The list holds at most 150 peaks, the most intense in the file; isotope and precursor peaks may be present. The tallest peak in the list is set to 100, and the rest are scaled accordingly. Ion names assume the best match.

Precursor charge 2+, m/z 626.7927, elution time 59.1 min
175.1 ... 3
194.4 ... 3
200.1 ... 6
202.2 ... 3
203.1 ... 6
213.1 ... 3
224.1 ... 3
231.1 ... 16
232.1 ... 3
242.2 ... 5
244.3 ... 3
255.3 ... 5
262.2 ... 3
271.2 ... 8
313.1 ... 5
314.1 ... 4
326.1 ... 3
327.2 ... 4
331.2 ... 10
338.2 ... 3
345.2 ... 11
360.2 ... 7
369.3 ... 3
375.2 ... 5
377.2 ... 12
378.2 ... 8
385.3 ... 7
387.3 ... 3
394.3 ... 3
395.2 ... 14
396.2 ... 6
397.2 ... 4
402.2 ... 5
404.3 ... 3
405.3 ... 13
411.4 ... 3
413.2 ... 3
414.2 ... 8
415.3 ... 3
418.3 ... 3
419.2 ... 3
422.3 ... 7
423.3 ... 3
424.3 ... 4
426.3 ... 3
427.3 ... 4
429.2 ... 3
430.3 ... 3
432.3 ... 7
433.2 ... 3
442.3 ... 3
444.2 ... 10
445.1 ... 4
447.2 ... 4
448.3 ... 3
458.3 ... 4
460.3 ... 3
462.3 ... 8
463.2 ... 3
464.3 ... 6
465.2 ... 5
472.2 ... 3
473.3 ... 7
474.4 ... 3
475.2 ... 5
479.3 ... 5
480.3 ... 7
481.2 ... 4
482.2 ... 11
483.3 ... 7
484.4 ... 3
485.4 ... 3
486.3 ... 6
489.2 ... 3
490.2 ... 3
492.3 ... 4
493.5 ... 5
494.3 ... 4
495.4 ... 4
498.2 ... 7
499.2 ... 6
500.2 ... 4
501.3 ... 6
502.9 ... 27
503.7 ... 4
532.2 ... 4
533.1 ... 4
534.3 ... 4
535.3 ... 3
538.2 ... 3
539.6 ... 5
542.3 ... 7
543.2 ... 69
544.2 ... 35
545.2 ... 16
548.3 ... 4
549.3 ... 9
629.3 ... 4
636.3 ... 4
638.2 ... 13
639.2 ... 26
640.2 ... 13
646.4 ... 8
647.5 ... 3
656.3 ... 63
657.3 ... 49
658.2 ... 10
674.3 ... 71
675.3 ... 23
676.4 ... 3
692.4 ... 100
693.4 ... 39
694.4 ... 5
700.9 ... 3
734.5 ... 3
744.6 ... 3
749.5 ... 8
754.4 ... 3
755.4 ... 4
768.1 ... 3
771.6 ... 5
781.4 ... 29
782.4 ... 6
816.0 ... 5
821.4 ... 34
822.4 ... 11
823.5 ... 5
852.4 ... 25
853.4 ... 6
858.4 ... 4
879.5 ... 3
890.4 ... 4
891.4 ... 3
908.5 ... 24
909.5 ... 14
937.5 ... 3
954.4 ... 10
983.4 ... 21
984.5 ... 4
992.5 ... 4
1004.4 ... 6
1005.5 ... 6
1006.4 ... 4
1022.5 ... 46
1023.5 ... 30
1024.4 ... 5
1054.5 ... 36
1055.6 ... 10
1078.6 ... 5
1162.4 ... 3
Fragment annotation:
y1: 175.1
y2: 338.2
y3: 395.2
y4: 482.2
y6: 692.4
y7: 821.4
y8: 908.5
y9: 1022.5
b2: 231.1
b3: 345.2
b4: 432.3
b6: 674.3
b8: 858.4
b10: 1078.6
y3-H2O: 377.2
y4-H2O: 464.3
y8-H2O: 890.4
y9-H2O++: 502.9
b2-H2O: 213.1
b3-H2O: 327.2
b4-H2O: 414.2
b5-H2O: 543.2
b6-H2O: 656.3
a2: 203.1
b6 M+1: 675.3
y6 M+1: 693.4
y7 M+1: 822.4
y8 M+1: 909.5
y9 M+1: 1023.5
Suggested sequence: TENSEIPSGYR
Estimated probability: 99%
Alternatives: -
Formula: C52H81N15O21 | Precursor mass error: -1.8 ppm | Matched intensity: 46% | Bonds covered: 9 of 10 | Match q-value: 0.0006 | Source protein: Uncharacterized protein (B9G79_01990, A0A1Z3ND50) | Location: 127-137 | Protein's organism: Bdellovibrio bacteriovorus | Measured neutral mass: 1251.571 Da | Residues whose order the peaks leave open: T1-E2

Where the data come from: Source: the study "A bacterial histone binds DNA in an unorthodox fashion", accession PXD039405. For digestion, trypsin was used. Tandem mass spectra were obtained by CID. Expect fragment mass errors of up to 0.5 m/z.